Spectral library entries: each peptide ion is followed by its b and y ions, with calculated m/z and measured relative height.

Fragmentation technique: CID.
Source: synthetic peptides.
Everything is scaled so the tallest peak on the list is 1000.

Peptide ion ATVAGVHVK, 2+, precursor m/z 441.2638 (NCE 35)
610.367 (int. 1000) [y6] 355.221 (int. 989) [y7++] 539.330 (int. 917) [y5] 709.436 (int. 596) [y7] 405.745 (int. 295) [y8++] 343.198 (int. 199) [b4]
173.092 (int. 171) [b2] 735.415 (int. 155) [b8] 383.240 (int. 145) [y3] 272.160 (int. 133) [b3] 636.346 (int. 126) [b7] 482.309 (int. 118) [y4]
246.181 (int. 111) [y2] 147.113 (int. 61) [y1] 305.687 (int. 34) [y6++] 400.219 (int. 27) [b5] 499.287 (int. 18) [b6] 810.483 (int. 14) [y8]
368.211 (int. 14) [b8++] 270.169 (int. 6) [y5++] 318.677 (int. 4) [b7++]

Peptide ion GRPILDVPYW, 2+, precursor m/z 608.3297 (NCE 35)
751.446 (int. 1000) [b7] 465.213 (int. 871) [y3] 1011.562 (int. 267) [b9] 506.285 (int. 129) [b9++] 424.753 (int. 90) [b8++] 205.097 (int. 72) [y1]
652.378 (int. 58) [b6] 564.282 (int. 52) [y4] 537.351 (int. 48) [b5] 368.160 (int. 32) [y2] 1002.529 (int. 32) [y8] 848.499 (int. 22) [b8]
679.309 (int. 19) [y5] 792.393 (int. 14) [y6] 214.130 (int. 14) [b2] 376.227 (int. 4) [b7++] 579.819 (int. 4) [y9++] 311.183 (int. 1) [b3]
269.179 (int. 1) [b5++]

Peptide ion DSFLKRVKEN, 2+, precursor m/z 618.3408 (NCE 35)
560.827 (int. 1000) [y9++] 552.314 (int. 828) [b9++] 487.793 (int. 466) [b8++] 773.463 (int. 318) [y6] 974.578 (int. 267) [b8] 517.311 (int. 252) [y8++]
645.368 (int. 244) [y5] 747.415 (int. 134) [b6] 846.483 (int. 131) [b7] 350.135 (int. 117) [b3] 886.547 (int. 115) [y7] 443.777 (int. 108) [y7++]
489.267 (int. 89) [y4] 390.198 (int. 81) [y3] 387.235 (int. 65) [y6++] 463.219 (int. 63) [b4] 262.103 (int. 37) [y2] 1103.621 (int. 25) [b9]
591.314 (int. 19) [b5] 1033.615 (int. 18) [y8] 374.211 (int. 12) [b6++] 203.066 (int. 12) [b2] 423.745 (int. 5) [b7++] 323.188 (int. 5) [y5++]
296.160 (int. 2) [b5++] 1120.647 (int. 1) [y9]

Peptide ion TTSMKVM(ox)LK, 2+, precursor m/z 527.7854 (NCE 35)
426.738 (int. 1000) [y7++] 852.468 (int. 624) [y7] 506.301 (int. 497) [y4] 477.262 (int. 309) [y8++] 634.396 (int. 305) [y5] 454.733 (int. 190) [b8++]
765.436 (int. 179) [y6] 908.458 (int. 175) [b8] 203.103 (int. 136) [b2] 407.232 (int. 103) [y3] 648.339 (int. 99) [b6] 421.175 (int. 75) [b4]
260.197 (int. 62) [y2] 795.374 (int. 54) [b7] 290.135 (int. 52) [b3] 549.270 (int. 52) [b5] 383.222 (int. 30) [y6++] 317.701 (int. 28) [y5++]
398.191 (int. 26) [b7++] 953.516 (int. 11) [y8] 275.139 (int. 7) [b5++]

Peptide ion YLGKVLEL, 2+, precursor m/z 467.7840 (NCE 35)
658.413 (int. 1000) [y6] 277.155 (int. 317) [b2] 803.466 (int. 196) [b7] 674.424 (int. 95) [b6] 402.237 (int. 91) [b7++] 771.497 (int. 51) [y7]
261.145 (int. 24) [y2] 561.340 (int. 19) [b5] 374.229 (int. 12) [y3] 601.392 (int. 11) [y5] 334.176 (int. 10) [b3] 473.297 (int. 7) [y4]
386.252 (int. 4) [y7++] 337.715 (int. 4) [b6++] 132.102 (int. 3) [y1] 281.173 (int. 1) [b5++] 329.710 (int. 1) [y6++] 301.200 (int. 1) [y5++]
462.271 (int. 1) [b4]

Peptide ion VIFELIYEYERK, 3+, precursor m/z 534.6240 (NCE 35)
695.356 (int. 1000) [y10++] 751.898 (int. 94) [y11++] 213.160 (int. 93) [b2] 621.822 (int. 48) [y9++] 557.301 (int. 20) [y8++] 500.759 (int. 10) [y7++]
489.271 (int. 8) [b4] 360.228 (int. 7) [b3] 303.214 (int. 5) [y2] 444.217 (int. 5) [y6++] 602.355 (int. 3) [b5] 887.426 (int. 2) [y6]
715.439 (int. 2) [b6] 595.320 (int. 1) [y4] 728.380 (int. 1) [b11++] 298.164 (int. 1) [y4++] 724.362 (int. 1) [y5] 432.257 (int. 1) [y3]
1007.545 (int. 1) [b8] 1000.510 (int. 1) [y7] 878.502 (int. 1) [b7] 1113.594 (int. 1) [y8] 1299.651 (int. 1) [b10] 1170.608 (int. 1) [b9]
152.111 (int. 1) [y2++]

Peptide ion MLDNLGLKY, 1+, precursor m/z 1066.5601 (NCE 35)
757.391 (int. 1000) [b7] 707.409 (int. 965) [y6] 885.486 (int. 583) [b8] 480.282 (int. 454) [y4] 644.307 (int. 433) [b6] 822.436 (int. 413) [y7]
587.286 (int. 407) [b5] 593.366 (int. 305) [y5] 474.202 (int. 160) [b4] 423.260 (int. 111) [y3] 310.176 (int. 105) [y2] 360.159 (int. 78) [b3]
935.520 (int. 57) [y8]

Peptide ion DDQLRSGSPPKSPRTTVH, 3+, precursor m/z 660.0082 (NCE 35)
911.974 (int. 1000) [b17++] 797.426 (int. 383) [y7] 560.317 (int. 377) [y10++] 859.390 (int. 340) [b8] 710.394 (int. 200) [y6] 628.305 (int. 195) [b5]
1022.574 (int. 113) [y9] 634.815 (int. 93) [b12++] 925.521 (int. 79) [y8] 862.440 (int. 78) [b16++] 511.791 (int. 63) [y9++] 632.344 (int. 55) [y12++]
399.217 (int. 48) [y7++] 478.725 (int. 44) [b9++] 761.392 (int. 43) [b14++] 675.860 (int. 40) [y13++] 753.910 (int. 39) [y14++] 874.482 (int. 38) [y16++]
613.342 (int. 37) [y5] 810.452 (int. 36) [y15++] 527.252 (int. 34) [b10++] 591.299 (int. 34) [b11++] 1181.591 (int. 30) [b11] 772.358 (int. 27) [b7]
715.337 (int. 23) [b6] 457.241 (int. 22) [y4] 811.916 (int. 21) [b15++] 355.701 (int. 21) [y6++] 356.193 (int. 21) [y3] 359.120 (int. 19) [b3]
956.443 (int. 15) [b9] 430.199 (int. 14) [b8++] 231.061 (int. 11) [b2] 472.204 (int. 10) [b4] 463.264 (int. 10) [y8++] 255.145 (int. 10) [y2]
1119.627 (int. 8) [y10] 931.995 (int. 6) [y17++] 683.341 (int. 6) [b13++] 307.174 (int. 5) [y5++] 1268.623 (int. 4) [b12] 229.124 (int. 4) [y4++]
1053.496 (int. 3) [b10] 358.172 (int. 2) [b6++] 1206.659 (int. 1) [y11] 1350.712 (int. 1) [y13] 1263.680 (int. 1) [y12]

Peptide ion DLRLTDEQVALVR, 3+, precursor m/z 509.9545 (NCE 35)
535.777 (int. 1000) [b9++] 458.309 (int. 940) [y4] 486.243 (int. 592) [b8++] 557.377 (int. 350) [y5] 571.296 (int. 336) [b10++] 387.271 (int. 274) [y3]
627.838 (int. 167) [b11++] 971.479 (int. 156) [b8] 274.187 (int. 114) [y2] 422.214 (int. 113) [b7++] 498.303 (int. 94) [b4] 279.192 (int. 74) [y5++]
677.372 (int. 73) [b12++] 343.221 (int. 54) [y6++] 685.436 (int. 52) [y6] 599.351 (int. 51) [b5] 843.421 (int. 50) [b7] 650.373 (int. 48) [y11++]
714.378 (int. 46) [b6] 572.322 (int. 31) [y10++] 175.119 (int. 25) [y1] 407.743 (int. 25) [y7++] 385.219 (int. 20) [b3] 229.118 (int. 19) [b2]
465.256 (int. 18) [y8++] 1141.585 (int. 9) [b10] 300.179 (int. 9) [b5++] 357.693 (int. 7) [b6++] 1070.548 (int. 6) [b9] 706.915 (int. 4) [y12++]
929.505 (int. 3) [y8] 814.478 (int. 2) [y7] 194.139 (int. 1) [y3++] 1254.669 (int. 1) [b11] 193.113 (int. 1) [b3++]

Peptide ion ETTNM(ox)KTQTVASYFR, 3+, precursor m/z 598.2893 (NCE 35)
643.320 (int. 1000) [y5] 572.283 (int. 545) [y4] 575.774 (int. 262) [b10++] 742.388 (int. 214) [y6] 781.885 (int. 207) [y13++] 843.436 (int. 185) [y7]
485.251 (int. 169) [y3] 674.340 (int. 118) [y11++] 526.240 (int. 96) [b9++] 322.164 (int. 82) [y5++] 322.187 (int. 82) [y2] 486.251 (int. 75) [y8++]
731.361 (int. 72) [y12++] 611.293 (int. 41) [b11++] 536.775 (int. 40) [y9++] 422.222 (int. 33) [y7++] 475.716 (int. 27) [b8++] 971.495 (int. 27) [y8]
822.366 (int. 26) [b7] 654.809 (int. 25) [b12++] 371.698 (int. 25) [y6++] 950.425 (int. 23) [b8] 809.875 (int. 21) [b14++] 231.098 (int. 19) [b2]
832.409 (int. 18) [y14++] 411.687 (int. 16) [b7++] 721.319 (int. 16) [b6] 446.188 (int. 15) [b4] 736.340 (int. 13) [b13++] 175.119 (int. 12) [y1]
361.163 (int. 11) [b6++] 243.129 (int. 10) [y3++] 1051.472 (int. 9) [b9] 286.645 (int. 8) [y4++] 1072.542 (int. 7) [y9] 332.145 (int. 4) [b3]
1150.541 (int. 2) [b10] 1221.578 (int. 2) [b11] 593.224 (int. 1) [b5]

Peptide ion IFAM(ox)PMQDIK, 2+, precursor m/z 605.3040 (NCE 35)
731.376 (int. 1000) [y6] 949.448 (int. 666) [y8] 950.411 (int. 419) [b8] 479.232 (int. 314) [b4] 475.228 (int. 259) [y8++] 548.762 (int. 226) [y9++]
878.411 (int. 220) [y7] 261.160 (int. 186) [b2] 332.197 (int. 149) [b3] 260.197 (int. 117) [y2] 1063.495 (int. 110) [b9] 366.191 (int. 67) [y6++]
375.224 (int. 41) [y3] 835.384 (int. 35) [b7] 503.282 (int. 28) [y4] 1096.517 (int. 27) [y9] 439.709 (int. 24) [y7++] 707.326 (int. 23) [b6]
576.285 (int. 21) [b5] 634.323 (int. 16) [y5] 317.665 (int. 1) [y5++]